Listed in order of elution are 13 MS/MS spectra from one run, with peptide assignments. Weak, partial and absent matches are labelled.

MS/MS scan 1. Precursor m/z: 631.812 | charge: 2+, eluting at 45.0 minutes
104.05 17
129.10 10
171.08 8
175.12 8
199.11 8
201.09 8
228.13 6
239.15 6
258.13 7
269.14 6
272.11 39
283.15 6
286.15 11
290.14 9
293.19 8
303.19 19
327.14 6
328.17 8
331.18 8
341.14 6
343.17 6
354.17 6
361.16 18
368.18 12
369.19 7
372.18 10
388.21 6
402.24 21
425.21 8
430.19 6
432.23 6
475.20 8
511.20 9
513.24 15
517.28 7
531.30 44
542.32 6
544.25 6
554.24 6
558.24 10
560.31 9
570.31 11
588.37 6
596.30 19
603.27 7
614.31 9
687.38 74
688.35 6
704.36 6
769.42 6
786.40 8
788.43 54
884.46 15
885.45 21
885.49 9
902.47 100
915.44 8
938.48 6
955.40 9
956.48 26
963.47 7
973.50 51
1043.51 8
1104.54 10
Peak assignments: 104.05 is immonium M, 175.12 is y1, 272.11 is b3-H2O, 286.15 is y2-NH3, 361.16 is b4, 402.24 is y3, 475.20 is b5, 531.30 is y4, 558.24 is b6-H2O, 596.30 is y11++, 687.38 is y6, 788.43 is y7, 884.46 is y8-H2O, 885.45 is y8-NH3, 902.47 is y8, 956.48 is y9-NH3, 973.50 is y9, 1104.54 is y10
Candidate: ASMANTGVEVQR (high)
Elemental formula: C50H87N17O19S
Order taken from the database: G7-V8, V10-Q11

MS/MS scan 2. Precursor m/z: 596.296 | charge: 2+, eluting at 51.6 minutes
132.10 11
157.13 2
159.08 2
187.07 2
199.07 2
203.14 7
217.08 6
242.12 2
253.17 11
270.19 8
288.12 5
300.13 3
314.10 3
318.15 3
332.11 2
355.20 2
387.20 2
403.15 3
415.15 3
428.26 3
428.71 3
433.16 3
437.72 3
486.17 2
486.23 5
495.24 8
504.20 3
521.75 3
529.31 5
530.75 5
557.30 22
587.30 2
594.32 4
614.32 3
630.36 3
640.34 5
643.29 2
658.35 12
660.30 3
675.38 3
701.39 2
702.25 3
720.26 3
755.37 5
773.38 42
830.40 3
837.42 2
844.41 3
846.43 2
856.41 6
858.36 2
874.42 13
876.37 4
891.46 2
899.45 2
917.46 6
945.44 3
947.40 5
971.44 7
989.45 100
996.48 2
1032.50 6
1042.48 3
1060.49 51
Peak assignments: 132.10 is y1, 159.08 is internal TG, 187.07 is internal GE, 199.07 is internal TD-H2O, 203.14 is y2, 217.08 is internal TD, 253.17 is b2-NH3, 270.19 is b2, 288.12 is internal TGE, 314.10 is internal DTD-H2O, 332.11 is internal DTD, 387.20 is b7++, 428.26 is b4, 428.71 is b8-H2O++, 437.72 is b8++, 486.23 is b9-H2O++, 495.24 is b9++, 521.75 is b10-H2O++, 529.31 is a5, 530.75 is b10++, 557.30 is b5, 587.30 is p-H2O++, 640.34 is b6-H2O, 658.35 is b6, 755.37 is b7-H2O, 773.38 is b7, 846.43 is a8, 856.41 is b8-H2O, 874.42 is b8, 971.44 is b9-H2O, 989.45 is b9, 1032.50 is a10, 1042.48 is b10-H2O, 1060.49 is b10
Candidate: IRTGETDTDAI (high)
Elemental formula: C48H82N14O21
Order taken from the database: I1-R2, T3-G4

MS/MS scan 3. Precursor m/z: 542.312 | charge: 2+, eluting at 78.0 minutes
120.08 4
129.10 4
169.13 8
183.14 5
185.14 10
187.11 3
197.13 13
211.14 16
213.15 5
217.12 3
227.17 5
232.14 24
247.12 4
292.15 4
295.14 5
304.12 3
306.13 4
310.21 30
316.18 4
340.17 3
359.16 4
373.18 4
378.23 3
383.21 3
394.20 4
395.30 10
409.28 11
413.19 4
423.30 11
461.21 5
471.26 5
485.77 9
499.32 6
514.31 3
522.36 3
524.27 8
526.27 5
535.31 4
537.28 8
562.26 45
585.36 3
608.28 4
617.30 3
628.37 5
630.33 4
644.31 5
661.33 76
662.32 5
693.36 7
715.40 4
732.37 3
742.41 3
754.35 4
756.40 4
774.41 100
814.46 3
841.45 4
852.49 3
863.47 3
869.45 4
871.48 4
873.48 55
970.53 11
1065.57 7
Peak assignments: 211.14 is b2, 232.14 is y2, 310.21 is b3, 395.30 is a4, 409.28 is internal PVIV, 423.30 is b4, 461.21 is y4, 485.77 is y9++, 522.36 is b5, 562.26 is y5, 661.33 is y6, 756.40 is y7-H2O, 774.41 is y7, 852.49 is b8, 873.48 is y8, 970.53 is y9
Candidate: LPVIVTNDGR (high)
Elemental formula: C47H82N14O15
Order taken from the database: N7-D8, G9-R10

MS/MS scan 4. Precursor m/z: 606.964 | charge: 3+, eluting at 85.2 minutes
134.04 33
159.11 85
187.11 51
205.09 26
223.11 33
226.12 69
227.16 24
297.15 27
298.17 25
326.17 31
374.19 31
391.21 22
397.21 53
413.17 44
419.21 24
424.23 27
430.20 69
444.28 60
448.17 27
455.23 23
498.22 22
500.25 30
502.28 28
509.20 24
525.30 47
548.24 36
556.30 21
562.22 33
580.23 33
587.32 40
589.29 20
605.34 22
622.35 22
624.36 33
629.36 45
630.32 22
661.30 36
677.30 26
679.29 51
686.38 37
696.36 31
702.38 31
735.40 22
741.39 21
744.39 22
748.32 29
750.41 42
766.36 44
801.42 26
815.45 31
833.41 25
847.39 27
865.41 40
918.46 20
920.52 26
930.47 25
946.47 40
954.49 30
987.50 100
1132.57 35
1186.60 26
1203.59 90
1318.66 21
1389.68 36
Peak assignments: 134.04 is y1, 159.11 is a2, 187.11 is b2, 205.09 is y2, 326.17 is internal PVE, 397.21 is internal PVEA, 413.17 is y4-NH3, 430.20 is y4, 509.20 is internal SYEE, 548.24 is b5-H2O, 748.32 is b7-H2O, 847.39 is b8-H2O, 865.41 is b8, 954.49 is y9, 1318.66 is b12, 1389.68 is b13
Candidate: SVSYEEAVKPVEAPQAD (fairly high)
Elemental formula: C79H123N19O30
Order taken from the database: S1-V2, S3-V8, K9-E12, P14-Q15

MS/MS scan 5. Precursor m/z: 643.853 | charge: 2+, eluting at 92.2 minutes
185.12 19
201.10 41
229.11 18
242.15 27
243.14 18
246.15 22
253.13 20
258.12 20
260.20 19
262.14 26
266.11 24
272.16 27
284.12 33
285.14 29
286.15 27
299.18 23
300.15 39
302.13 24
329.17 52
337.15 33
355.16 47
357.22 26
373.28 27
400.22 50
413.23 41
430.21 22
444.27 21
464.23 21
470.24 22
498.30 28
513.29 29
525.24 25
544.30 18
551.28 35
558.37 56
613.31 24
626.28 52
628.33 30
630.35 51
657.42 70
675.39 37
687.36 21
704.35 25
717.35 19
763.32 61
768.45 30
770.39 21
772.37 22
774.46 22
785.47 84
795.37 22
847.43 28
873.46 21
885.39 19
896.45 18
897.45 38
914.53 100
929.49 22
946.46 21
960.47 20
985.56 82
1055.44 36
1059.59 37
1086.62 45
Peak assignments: 260.20 is y2, 284.12 is b3-H2O, 355.16 is b4-H2O, 373.28 is y3, 558.37 is y5, 657.42 is y6, 768.45 is y7-NH3, 785.47 is y7, 914.53 is y8, 985.56 is y9, 1086.62 is y10
Candidate: EATAEQVNALLK (high)
Elemental formula: C55H95N15O20
Order taken from the database: E1-A2, N8-A9, L11-K12

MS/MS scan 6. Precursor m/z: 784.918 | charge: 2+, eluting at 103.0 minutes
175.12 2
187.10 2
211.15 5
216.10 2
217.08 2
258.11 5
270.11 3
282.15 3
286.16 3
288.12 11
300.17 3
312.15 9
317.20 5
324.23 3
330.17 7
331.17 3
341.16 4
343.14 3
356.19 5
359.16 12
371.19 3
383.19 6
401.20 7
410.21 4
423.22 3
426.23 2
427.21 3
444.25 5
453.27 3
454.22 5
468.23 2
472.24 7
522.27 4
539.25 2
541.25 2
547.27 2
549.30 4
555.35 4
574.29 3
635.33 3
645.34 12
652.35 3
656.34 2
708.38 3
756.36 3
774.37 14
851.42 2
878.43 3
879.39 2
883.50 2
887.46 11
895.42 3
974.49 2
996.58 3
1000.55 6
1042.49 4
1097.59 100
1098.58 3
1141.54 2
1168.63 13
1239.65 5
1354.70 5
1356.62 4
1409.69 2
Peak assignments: 175.12 is y1, 211.15 is internal PL, 217.08 is internal TD, 258.11 is internal QE, 270.11 is internal TDA-H2O, 288.12 is internal TDA, 300.17 is y3-NH3, 312.15 is b3-H2O, 317.20 is y3, 330.17 is b3, 359.16 is internal TDAA, 383.19 is b4-H2O, 401.20 is b4, 472.24 is b5, 549.30 is y10++, 574.29 is y5, 645.34 is y6, 756.36 is y7-H2O, 774.37 is y7, 887.46 is y8, 1000.55 is y9, 1097.59 is y10, 1168.63 is y11, 1239.65 is y12, 1354.70 is y13
Candidate: LTDAAPLIEAQEAAR (high)
Elemental formula: C67H113N19O24
Order taken from the database: L1-T2, Q11-E12

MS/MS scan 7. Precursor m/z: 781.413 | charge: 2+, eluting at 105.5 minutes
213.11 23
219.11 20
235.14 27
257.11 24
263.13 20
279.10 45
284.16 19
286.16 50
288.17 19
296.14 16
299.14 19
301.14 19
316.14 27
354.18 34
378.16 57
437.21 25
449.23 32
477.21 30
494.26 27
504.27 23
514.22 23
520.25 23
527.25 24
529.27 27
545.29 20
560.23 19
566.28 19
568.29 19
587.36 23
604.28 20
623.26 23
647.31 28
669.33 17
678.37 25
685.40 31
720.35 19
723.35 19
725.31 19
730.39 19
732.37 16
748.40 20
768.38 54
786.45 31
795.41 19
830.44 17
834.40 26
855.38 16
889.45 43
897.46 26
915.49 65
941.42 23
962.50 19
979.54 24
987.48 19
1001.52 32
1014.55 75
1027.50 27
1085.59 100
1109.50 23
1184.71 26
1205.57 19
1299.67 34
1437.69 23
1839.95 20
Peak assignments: 378.16 is b3, 685.40 is y6, 723.35 is y13-NH3++, 786.45 is y7, 897.46 is y8-H2O, 915.49 is y8, 1014.55 is y9, 1085.59 is y10, 1299.67 is y12
Candidate: VYDVAVETPLQTAR (high)
Elemental formula: C69H112N18O23
Order taken from the database: V1-Y2, P9-R14

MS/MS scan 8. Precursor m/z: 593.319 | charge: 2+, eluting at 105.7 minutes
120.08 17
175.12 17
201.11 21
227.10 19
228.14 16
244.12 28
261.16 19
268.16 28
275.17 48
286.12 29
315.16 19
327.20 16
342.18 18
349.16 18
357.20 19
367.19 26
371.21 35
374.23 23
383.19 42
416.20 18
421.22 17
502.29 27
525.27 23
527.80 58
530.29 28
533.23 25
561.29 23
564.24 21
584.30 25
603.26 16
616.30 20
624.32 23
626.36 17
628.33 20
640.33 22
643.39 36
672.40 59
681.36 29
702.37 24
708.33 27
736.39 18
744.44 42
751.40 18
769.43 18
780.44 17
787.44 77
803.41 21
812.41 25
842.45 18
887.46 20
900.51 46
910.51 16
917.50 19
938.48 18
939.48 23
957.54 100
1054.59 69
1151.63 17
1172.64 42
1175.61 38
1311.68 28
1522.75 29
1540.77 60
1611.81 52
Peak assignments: 275.17 is y3, 286.12 is b3, 383.19 is internal PGLD, 502.29 is y5, 527.80 is y11++, 672.40 is y7, 769.43 is y8-H2O, 787.44 is y8, 900.51 is y9, 957.54 is y10, 1054.59 is y11
Candidate: MPGLDGLQVAGK (high)
Elemental formula: C51H88N14O16S
Order taken from the database: G6-L7, Q8-V9, A10-K12

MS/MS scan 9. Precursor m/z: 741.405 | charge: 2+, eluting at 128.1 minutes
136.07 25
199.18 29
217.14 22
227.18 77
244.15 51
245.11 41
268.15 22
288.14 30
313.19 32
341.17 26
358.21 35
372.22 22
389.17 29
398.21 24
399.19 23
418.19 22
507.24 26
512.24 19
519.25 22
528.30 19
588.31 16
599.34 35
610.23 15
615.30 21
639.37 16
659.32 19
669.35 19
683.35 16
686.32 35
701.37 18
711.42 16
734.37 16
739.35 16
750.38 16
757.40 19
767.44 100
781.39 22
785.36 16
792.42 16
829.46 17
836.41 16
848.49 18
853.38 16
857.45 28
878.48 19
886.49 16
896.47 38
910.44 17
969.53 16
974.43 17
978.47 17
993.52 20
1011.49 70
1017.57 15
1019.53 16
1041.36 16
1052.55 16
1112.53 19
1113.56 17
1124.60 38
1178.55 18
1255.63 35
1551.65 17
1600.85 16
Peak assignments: 227.18 is b2, 358.21 is b3, 599.34 is y6, 767.44 is y8, 878.48 is y9-H2O, 896.47 is y9, 993.52 is b10-H2O, 1124.60 is b11, 1255.63 is y12
Candidate: ILMLDEPAAGLNPK (low); IIMLDEPAAGLNPK (low)
Mass alone cannot separate the I and L versions.

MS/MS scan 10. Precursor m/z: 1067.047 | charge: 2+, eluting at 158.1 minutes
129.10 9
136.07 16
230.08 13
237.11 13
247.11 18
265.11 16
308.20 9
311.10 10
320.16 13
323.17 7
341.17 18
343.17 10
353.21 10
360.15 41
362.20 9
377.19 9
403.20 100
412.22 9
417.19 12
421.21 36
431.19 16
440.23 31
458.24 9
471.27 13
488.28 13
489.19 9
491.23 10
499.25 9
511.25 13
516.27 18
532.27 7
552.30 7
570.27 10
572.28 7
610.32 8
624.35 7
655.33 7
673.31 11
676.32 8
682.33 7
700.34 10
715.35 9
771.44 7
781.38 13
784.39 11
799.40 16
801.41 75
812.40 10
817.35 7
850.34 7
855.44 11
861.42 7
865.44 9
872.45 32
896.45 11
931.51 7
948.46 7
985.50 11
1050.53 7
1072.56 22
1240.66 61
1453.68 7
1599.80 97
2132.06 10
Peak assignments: 129.10 is a2, 136.07 is immonium Y, 320.16 is b3, 403.20 is b4-H2O, 421.21 is b4, 431.19 is internal FDPA, 784.39 is y7-NH3, 801.41 is y7, 872.45 is y8, 1072.56 is y10, 1240.66 is y12, 1599.80 is y15
Candidate: GVYTIPFDPASLAPNEVSQK (fairly high)
Elemental formula: C97H149N23O31
Order taken from the database: G1-Y3, P6-D8, P9-A10, S11-L12, P14-K20

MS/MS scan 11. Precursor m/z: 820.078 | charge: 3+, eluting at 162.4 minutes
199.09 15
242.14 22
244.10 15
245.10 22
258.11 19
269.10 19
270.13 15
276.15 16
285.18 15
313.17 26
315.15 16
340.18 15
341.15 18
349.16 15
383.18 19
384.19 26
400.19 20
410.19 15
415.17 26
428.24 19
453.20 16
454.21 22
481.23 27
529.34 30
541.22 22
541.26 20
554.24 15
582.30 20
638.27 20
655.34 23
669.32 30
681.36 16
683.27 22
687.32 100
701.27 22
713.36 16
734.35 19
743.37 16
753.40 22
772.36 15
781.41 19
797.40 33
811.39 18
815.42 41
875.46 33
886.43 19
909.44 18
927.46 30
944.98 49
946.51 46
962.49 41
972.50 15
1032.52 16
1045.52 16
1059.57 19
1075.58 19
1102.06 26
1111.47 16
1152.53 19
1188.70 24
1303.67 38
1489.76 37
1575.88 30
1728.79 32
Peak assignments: 258.11 is internal ADA, 276.15 is y2, 341.15 is internal PEN, 541.22 is internal PENAE, 669.32 is y6-H2O, 687.32 is y6, 797.40 is y7-H2O, 815.42 is y7, 944.98 is y16++, 962.49 is y8, 1075.58 is y9, 1102.06 is y20++, 1303.67 is y11, 1489.76 is y12
Candidate: AALGADAPTNSWDLLFKPENAEK (fairly high)
Elemental formula: C110H168N28O36
Order taken from the database: A1-L3, G4-A7, P8-S11, D13-L14, P18-A21, E22-K23

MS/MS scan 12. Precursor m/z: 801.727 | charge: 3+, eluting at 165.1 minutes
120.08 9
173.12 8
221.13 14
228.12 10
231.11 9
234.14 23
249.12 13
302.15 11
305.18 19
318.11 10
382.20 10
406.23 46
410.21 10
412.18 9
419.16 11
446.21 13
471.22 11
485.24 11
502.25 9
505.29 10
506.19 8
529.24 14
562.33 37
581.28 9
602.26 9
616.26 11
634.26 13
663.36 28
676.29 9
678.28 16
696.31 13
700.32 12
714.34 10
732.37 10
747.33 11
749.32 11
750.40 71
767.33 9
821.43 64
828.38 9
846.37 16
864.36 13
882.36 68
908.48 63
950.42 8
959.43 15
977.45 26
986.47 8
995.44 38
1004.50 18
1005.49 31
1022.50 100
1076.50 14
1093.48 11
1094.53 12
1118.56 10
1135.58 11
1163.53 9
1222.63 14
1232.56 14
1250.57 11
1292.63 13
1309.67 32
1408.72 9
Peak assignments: 120.08 is immonium F, 221.13 is a2, 231.11 is b2-H2O, 234.14 is y2, 249.12 is b2, 302.15 is b3-H2O, 318.11 is internal MAD, 406.23 is y4, 419.16 is internal TMAD, 446.21 is b5-H2O, 505.29 is y5, 562.33 is y6, 663.36 is y7, 678.28 is b7-H2O, 696.31 is b7, 749.32 is b8-H2O, 750.40 is y8, 767.33 is b8, 821.43 is y9, 864.36 is b9-H2O, 882.36 is b9, 908.48 is y10, 977.45 is b10-H2O, 995.44 is b10, 1004.50 is y11-H2O, 1005.49 is y11-NH3, 1022.50 is y11, 1076.50 is b11-H2O, 1094.53 is b11, 1118.56 is y12-NH3, 1135.58 is y12, 1163.53 is b12-H2O, 1222.63 is y13, 1250.57 is b13-H2O, 1292.63 is y14-NH3, 1309.67 is y14, 1408.72 is y15
Candidate: FTAGSTMADIVSSINSASTGVTASK (high)
Elemental formula: C100H167N27O39S
Order taken from the database: F1-T2, A3-M7, T22-A23, S24-K25

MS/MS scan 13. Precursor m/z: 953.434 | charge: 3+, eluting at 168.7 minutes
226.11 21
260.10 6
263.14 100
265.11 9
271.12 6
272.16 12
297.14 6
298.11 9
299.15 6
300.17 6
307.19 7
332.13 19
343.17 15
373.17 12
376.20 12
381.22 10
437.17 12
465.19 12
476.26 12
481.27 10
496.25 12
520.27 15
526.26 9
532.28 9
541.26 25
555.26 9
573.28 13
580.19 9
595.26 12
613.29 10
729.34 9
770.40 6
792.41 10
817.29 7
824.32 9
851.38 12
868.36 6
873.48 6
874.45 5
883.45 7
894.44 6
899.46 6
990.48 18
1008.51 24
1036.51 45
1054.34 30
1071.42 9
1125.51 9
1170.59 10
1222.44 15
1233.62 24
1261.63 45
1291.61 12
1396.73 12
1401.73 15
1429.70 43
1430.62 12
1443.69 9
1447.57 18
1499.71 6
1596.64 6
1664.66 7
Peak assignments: 263.14 is y2, 496.25 is internal PQQAA, 541.26 is b5, 868.36 is y7, 894.44 is b8, 1036.51 is b10, 1261.63 is b12, 1401.73 is a14, 1429.70 is b14
Candidate: ESRPAPQQAAPQPAPDFDSFDDDIPF (fairly high)
Elemental formula: C127H180N32O44
Order taken from the database: E1-A5, P6-Q8, P11-Q12, P13-A14, P15-S19, F20-I24, P25-F26

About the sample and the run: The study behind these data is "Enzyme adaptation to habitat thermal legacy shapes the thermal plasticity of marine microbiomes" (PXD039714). Sediment microbial proteins extracted, stacking SDS-PAGE gel, in-gel trypsin digestion, C18 StageTip desalting, nanoLC C18 (75 µm x 15 cm) on TripleTOF 5600, searched against site metagenomes. Sample conditions: organism: marine sediment microbial community; material: marine sediment proteome. Protein digestion was performed with trypsin. MS used: TripleTOF 5600.